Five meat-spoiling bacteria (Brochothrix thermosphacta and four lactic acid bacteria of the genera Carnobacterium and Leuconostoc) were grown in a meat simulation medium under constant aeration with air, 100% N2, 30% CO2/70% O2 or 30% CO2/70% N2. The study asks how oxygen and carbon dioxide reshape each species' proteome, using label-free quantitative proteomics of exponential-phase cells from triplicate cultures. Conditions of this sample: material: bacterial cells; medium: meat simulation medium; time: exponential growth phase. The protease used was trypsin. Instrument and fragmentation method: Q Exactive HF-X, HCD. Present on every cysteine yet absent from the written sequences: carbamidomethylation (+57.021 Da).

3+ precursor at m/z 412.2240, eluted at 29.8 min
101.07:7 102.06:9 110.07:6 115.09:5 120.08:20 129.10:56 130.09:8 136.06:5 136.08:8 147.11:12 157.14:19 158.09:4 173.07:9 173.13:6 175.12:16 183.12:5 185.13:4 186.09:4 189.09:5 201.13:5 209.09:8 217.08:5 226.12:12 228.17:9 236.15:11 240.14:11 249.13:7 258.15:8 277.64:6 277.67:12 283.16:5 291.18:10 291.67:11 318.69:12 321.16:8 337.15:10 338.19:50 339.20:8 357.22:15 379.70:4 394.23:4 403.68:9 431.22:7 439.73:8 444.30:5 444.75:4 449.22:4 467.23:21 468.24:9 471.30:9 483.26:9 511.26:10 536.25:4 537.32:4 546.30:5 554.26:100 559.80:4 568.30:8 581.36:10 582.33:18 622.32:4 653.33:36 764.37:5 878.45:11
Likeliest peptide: VKEPQVSEYR
Posterior probability: 0.99
PTMs: none
Calculated mass: 1233.6354 Da
Intensity explained: 57%
Bond coverage: 8 of 9
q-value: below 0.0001
Protein match: Alanine dehydrogenase (ald, A0AAW8RA40)
Species: Carnobacterium divergens
Neutral mass: 1233.650 Da
Explained peaks: 175.12 = y1 +R, 338.19 = y2 +Y, 467.23 = y3 +E, 554.26 = y4 +S, 277.64 = y4^2, 653.33 = y5 +V, 878.45 = y7 +PQ, 439.73 = y7^2, 568.30 = y9^2 +KE, 228.17 = b2 +VK, 357.22 = b3 +E, 582.33 = b5 +PQ, 291.67 = b5^2, 158.09 = y1-17, 321.16 = y2-17, 449.22 = y3-18, 536.25 = y4-18, 764.37 = y6-17, 431.22 = y7-17^2, 283.16 = b5-17^2, 189.09 = internal SE-28, 217.08 = internal SE, 226.12 = internal PQ, 240.14 = internal KE-18, 258.15 = internal KE, 483.26 = internal KEPQ, 101.07 = immonium Q, 102.06 = immonium E, 136.08 = immonium Y